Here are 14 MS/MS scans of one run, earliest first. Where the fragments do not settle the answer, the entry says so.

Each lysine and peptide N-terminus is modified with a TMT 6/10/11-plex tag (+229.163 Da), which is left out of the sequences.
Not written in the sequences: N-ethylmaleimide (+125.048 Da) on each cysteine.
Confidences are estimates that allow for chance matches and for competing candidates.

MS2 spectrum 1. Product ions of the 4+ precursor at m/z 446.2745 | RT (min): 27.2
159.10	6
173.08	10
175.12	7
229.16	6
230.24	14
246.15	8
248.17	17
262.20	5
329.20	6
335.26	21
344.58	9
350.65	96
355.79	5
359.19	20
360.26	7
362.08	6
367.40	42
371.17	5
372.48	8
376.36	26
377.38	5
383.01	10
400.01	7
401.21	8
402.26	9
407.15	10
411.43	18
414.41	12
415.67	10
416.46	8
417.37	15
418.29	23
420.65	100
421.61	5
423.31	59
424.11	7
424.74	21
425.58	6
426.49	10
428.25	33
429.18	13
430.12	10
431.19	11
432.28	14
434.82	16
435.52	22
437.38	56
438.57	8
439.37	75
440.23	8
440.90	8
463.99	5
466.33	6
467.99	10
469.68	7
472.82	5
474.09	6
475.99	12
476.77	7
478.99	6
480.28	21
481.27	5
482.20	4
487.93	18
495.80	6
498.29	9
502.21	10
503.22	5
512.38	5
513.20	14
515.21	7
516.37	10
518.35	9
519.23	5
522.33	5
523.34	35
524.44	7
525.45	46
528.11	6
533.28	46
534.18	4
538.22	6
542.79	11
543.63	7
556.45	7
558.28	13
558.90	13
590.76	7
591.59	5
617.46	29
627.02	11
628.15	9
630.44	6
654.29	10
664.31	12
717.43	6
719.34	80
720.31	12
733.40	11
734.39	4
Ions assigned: none
Putative peptide: no reliable match
Precursor neutral mass: 1781.069 Da

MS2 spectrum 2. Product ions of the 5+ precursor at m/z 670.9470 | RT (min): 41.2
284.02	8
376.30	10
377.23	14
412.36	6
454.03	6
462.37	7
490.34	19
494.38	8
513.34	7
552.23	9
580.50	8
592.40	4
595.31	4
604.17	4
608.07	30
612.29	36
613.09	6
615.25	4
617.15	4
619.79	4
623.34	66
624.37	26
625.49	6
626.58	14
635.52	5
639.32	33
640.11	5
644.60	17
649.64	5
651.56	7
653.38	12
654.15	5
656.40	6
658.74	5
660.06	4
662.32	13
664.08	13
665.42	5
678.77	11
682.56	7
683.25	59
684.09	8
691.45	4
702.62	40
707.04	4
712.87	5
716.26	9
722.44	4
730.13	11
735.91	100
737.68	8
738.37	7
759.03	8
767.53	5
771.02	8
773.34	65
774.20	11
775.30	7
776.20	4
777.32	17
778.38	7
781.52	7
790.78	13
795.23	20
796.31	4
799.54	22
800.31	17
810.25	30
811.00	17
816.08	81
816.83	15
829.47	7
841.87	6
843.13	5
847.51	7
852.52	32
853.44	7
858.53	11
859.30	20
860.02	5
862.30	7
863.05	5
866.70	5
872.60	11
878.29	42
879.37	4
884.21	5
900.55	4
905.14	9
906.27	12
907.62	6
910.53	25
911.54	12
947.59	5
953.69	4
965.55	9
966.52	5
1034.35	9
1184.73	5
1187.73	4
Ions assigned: none
Putative peptide: unassigned
Precursor neutral mass: 3349.699 Da

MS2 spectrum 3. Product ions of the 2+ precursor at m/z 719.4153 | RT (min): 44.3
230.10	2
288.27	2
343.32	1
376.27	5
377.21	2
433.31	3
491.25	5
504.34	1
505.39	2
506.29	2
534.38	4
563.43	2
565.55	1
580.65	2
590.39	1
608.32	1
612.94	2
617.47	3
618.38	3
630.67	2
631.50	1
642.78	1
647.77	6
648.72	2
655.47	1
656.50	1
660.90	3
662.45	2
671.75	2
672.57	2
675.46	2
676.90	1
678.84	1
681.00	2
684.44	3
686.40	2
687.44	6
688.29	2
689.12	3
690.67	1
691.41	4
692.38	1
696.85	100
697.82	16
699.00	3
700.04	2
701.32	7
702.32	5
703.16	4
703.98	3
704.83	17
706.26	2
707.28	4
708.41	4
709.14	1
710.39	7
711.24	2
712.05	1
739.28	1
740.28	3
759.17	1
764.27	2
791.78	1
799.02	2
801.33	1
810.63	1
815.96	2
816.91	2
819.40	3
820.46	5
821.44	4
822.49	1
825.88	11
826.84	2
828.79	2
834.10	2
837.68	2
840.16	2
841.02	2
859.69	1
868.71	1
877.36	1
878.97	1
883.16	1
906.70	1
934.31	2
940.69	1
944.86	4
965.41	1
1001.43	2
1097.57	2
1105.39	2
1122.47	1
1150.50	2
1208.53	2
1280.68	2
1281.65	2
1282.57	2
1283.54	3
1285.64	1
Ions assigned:
687.44  b5-H2O+
820.46  b6+
376.27  y1+
433.31  y2+
819.40  y6+
618.38  b4+
617.47  y4+
505.39  b3+
688.29  b5-H2O+ isotope
1150.50  y9+
377.21  y1+ isotope
Putative peptide: GMSISDLAGK as its M+1 isotope (speculative, 35%) / GFAGSGDLQK (speculative, 10%) / anything else (tentative, 55%)
Precursor neutral mass: 1436.816 Da (M+1 peak)

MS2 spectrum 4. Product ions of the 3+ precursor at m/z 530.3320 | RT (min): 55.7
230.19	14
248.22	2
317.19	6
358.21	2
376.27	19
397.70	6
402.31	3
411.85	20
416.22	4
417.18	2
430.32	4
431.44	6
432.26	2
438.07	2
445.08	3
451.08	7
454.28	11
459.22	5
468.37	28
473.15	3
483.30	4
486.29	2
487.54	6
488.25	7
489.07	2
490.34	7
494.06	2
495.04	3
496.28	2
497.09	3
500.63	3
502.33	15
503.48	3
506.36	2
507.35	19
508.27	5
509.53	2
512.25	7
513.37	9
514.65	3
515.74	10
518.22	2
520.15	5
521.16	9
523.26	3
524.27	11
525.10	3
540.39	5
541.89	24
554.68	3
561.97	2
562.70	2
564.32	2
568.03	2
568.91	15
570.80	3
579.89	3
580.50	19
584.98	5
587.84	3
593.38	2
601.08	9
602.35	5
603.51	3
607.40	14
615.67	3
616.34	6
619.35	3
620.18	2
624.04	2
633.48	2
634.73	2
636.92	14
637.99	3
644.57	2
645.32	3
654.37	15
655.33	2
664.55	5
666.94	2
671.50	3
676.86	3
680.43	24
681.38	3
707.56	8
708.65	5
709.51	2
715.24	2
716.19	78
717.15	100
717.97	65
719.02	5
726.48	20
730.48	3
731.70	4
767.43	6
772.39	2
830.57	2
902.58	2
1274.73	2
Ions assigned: none
Putative peptide: no confident match
Precursor neutral mass: 1587.974 Da

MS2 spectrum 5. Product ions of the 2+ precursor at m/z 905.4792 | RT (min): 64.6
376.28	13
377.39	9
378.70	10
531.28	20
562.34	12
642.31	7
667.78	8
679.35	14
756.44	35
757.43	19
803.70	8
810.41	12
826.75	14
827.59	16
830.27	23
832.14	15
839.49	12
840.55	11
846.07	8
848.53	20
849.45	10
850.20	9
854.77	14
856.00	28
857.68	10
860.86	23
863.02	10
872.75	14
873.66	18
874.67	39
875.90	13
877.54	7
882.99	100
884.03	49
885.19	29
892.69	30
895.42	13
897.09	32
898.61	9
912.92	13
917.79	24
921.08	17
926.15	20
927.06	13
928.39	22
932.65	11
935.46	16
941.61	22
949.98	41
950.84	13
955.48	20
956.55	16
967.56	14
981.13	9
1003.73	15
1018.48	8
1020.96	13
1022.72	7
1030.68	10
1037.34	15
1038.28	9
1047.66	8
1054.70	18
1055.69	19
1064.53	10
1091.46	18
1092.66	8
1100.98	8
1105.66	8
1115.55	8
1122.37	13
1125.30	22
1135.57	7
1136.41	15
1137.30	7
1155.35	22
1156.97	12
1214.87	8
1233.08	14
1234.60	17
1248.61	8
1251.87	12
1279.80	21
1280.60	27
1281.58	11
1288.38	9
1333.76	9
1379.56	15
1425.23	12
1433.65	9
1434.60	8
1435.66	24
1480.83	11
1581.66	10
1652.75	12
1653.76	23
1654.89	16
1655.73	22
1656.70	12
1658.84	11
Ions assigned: none
Putative peptide: no peptide assigned
Precursor neutral mass: 1808.944 Da

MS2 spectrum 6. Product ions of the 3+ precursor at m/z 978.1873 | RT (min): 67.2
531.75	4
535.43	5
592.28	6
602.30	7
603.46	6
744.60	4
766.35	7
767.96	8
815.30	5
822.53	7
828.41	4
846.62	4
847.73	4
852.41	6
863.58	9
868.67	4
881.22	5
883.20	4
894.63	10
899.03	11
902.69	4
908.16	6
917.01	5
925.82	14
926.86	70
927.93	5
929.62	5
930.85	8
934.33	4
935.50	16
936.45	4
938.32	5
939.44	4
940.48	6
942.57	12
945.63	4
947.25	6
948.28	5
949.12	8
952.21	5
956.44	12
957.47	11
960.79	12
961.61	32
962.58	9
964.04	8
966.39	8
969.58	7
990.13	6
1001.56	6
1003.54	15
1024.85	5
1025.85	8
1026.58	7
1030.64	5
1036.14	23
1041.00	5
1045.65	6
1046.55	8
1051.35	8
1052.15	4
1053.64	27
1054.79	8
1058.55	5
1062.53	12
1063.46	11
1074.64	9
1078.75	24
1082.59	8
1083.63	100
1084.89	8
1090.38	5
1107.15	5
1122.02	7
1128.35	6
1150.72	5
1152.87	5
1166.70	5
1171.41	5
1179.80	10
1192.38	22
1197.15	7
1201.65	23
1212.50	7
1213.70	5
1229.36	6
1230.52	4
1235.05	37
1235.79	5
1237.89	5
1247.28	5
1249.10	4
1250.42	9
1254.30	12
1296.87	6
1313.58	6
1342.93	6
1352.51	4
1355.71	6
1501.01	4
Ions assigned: none
Putative peptide: not identified
Precursor neutral mass: 2931.540 Da

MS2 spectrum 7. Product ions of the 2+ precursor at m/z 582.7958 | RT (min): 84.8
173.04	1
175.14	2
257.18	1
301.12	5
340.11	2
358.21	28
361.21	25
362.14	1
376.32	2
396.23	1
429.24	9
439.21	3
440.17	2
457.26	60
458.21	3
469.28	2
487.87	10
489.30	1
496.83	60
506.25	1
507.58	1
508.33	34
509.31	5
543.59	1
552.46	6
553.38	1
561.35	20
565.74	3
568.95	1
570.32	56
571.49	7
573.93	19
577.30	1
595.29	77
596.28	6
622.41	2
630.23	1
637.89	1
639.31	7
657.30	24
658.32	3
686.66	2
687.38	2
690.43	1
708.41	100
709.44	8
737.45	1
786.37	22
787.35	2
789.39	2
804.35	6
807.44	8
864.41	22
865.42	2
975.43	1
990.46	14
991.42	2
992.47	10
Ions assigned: none
Putative peptide: no confident match
Precursor neutral mass: 1163.577 Da

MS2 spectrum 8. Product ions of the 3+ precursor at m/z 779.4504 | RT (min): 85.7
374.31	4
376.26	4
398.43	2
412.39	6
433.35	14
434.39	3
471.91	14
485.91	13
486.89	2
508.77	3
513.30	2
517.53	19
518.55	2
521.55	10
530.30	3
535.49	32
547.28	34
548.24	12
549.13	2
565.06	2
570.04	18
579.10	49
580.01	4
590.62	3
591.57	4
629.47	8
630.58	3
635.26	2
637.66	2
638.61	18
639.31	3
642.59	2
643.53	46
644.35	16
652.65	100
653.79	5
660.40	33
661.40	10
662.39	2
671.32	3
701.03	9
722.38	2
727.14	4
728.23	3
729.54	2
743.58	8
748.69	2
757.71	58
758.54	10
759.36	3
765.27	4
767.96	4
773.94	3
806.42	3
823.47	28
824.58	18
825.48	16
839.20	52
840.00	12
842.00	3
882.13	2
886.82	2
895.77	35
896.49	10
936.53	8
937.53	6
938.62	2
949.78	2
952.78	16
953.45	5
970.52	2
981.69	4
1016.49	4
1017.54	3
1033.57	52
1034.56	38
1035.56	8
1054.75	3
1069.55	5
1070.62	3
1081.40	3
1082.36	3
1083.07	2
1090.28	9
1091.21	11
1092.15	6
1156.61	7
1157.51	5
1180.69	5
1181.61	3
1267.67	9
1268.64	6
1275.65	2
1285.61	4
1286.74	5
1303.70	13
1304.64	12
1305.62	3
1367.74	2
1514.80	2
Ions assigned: none
Putative peptide: unassigned
Precursor neutral mass: 2335.329 Da

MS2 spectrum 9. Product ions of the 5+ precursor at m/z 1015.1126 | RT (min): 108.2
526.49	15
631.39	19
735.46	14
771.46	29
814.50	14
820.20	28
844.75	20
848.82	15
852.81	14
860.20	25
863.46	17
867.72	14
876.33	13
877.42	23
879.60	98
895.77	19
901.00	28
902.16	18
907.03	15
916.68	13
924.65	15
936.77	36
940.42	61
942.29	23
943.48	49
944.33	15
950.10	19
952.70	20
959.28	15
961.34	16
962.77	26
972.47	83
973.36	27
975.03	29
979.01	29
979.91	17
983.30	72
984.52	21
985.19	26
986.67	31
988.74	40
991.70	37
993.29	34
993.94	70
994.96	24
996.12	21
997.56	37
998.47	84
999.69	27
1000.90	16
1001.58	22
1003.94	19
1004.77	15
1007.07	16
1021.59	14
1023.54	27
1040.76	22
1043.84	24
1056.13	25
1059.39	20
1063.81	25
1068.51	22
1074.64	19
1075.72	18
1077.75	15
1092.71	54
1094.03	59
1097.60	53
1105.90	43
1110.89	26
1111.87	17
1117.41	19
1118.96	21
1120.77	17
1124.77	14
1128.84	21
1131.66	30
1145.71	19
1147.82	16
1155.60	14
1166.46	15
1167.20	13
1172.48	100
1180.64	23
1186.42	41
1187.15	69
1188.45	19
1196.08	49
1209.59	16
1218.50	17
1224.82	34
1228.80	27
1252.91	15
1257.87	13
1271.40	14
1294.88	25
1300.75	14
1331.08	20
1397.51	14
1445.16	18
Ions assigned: none
Putative peptide: unassigned
Precursor neutral mass: 5070.527 Da

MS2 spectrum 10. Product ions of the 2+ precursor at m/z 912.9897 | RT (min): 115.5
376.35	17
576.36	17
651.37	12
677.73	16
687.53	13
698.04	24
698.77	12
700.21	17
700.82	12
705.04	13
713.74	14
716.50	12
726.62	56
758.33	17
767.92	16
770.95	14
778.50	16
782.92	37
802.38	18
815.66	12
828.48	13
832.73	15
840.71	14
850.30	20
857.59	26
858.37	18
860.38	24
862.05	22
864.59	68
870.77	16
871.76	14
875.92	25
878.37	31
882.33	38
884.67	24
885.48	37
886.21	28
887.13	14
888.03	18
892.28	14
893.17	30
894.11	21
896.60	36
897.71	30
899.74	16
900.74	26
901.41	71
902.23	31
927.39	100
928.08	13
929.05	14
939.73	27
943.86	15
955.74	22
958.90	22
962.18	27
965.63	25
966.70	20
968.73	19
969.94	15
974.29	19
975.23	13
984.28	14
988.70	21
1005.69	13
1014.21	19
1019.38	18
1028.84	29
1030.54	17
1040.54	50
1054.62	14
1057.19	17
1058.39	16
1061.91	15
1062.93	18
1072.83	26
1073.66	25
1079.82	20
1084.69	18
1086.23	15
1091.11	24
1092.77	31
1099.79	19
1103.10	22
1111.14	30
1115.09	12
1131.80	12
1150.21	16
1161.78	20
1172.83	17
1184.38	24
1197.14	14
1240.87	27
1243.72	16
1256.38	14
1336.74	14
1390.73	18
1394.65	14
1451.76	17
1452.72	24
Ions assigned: none
Putative peptide: no reliable match
Precursor neutral mass: 1823.965 Da

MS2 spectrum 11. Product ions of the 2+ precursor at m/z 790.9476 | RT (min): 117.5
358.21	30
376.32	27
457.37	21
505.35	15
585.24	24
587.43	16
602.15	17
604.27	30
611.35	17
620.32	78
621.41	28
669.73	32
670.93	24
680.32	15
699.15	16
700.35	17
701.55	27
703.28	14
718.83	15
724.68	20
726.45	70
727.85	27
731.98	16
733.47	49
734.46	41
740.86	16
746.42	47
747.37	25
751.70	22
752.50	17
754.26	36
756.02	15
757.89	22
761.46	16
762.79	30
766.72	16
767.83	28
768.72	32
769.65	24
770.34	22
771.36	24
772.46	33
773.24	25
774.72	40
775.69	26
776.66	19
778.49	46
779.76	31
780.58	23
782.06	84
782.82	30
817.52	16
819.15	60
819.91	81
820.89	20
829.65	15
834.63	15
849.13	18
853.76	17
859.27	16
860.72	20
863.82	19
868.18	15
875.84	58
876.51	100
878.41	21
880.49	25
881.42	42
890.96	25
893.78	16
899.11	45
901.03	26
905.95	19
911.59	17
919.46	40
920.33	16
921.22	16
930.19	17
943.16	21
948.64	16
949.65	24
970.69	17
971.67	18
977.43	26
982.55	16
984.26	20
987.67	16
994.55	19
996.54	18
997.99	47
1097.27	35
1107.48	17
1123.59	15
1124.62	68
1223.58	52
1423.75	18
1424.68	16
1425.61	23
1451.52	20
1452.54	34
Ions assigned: none
Putative peptide: not identified
Precursor neutral mass: 1579.881 Da

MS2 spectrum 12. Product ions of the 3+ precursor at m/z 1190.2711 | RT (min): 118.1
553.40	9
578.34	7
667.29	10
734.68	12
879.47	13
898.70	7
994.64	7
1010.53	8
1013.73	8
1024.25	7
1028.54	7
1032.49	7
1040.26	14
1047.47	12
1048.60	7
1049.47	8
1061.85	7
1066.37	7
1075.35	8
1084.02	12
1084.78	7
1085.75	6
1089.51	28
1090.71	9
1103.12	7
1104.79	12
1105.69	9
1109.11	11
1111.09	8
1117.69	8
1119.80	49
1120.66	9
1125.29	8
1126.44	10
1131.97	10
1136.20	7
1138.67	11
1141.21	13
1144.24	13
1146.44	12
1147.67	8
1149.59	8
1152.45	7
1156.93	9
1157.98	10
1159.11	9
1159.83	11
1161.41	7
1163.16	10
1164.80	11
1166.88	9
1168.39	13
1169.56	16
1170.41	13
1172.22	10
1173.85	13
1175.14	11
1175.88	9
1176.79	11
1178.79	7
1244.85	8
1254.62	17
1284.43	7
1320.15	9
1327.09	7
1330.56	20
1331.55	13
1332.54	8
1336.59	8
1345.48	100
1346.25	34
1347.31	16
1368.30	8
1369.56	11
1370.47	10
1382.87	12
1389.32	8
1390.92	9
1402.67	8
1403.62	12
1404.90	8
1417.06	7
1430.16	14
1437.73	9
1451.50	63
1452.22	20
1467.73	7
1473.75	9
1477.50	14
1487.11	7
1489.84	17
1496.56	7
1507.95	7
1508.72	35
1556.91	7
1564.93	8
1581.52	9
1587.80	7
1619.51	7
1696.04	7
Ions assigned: none
Putative peptide: none found
Precursor neutral mass: 3567.791 Da

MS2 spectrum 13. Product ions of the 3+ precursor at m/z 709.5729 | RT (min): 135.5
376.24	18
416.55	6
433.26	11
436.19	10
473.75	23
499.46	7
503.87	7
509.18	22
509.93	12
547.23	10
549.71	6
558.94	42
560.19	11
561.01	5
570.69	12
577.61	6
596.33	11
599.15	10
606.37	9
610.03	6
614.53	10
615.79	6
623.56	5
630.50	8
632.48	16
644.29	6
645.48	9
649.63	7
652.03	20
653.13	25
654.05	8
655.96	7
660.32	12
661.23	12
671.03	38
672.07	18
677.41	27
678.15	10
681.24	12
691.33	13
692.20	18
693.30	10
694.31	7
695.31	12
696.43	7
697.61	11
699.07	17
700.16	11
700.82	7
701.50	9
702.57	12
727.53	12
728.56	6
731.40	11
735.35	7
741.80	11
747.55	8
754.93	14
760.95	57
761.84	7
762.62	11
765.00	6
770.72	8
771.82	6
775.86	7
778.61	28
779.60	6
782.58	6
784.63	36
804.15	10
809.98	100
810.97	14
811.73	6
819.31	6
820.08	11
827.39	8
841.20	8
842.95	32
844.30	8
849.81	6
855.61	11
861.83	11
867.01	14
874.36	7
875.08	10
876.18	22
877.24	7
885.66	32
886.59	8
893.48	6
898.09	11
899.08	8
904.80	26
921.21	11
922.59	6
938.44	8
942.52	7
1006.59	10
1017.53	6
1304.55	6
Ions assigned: none
Putative peptide: unknown
Precursor neutral mass: 2125.697 Da

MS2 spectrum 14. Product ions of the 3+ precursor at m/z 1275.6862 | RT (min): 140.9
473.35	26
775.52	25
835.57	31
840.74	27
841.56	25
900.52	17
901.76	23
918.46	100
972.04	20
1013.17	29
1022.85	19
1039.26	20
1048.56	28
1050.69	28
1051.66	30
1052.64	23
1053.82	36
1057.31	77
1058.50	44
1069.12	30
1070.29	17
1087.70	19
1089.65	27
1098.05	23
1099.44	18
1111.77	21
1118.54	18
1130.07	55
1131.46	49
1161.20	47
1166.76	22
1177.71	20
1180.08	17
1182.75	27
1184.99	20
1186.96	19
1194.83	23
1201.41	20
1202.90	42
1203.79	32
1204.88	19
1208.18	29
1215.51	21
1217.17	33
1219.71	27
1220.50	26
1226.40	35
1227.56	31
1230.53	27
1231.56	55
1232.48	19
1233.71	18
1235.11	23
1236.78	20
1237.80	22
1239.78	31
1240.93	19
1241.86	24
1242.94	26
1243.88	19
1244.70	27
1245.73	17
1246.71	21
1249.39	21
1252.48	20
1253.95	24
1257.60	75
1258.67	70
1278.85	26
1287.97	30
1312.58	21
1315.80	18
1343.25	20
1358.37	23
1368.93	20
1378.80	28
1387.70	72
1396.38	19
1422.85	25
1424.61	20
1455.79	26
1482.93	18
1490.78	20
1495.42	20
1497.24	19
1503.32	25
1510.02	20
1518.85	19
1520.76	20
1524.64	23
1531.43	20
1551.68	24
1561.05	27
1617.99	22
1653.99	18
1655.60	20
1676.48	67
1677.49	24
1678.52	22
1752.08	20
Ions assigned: none
Putative peptide: no reliable match
Precursor neutral mass: 3824.037 Da

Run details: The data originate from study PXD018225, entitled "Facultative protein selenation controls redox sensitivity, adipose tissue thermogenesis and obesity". The sample originates from Mus musculus. Tissue homogenized with TCEP and iodoacetamide or NEM alkylation, LysC/trypsin digestion, C18 SPE; nanoLC C18 180 min gradient, data-dependent MS/MS on Orbitrap (Fusion/Velos), some experiments with TMT SPS-MS3 quantitation. Digest: trypsin. The instrument in this experiment was LTQ Orbitrap Velos; ions were fragmented by CID. The fragment scans are low resolution (about ±0.5 m/z).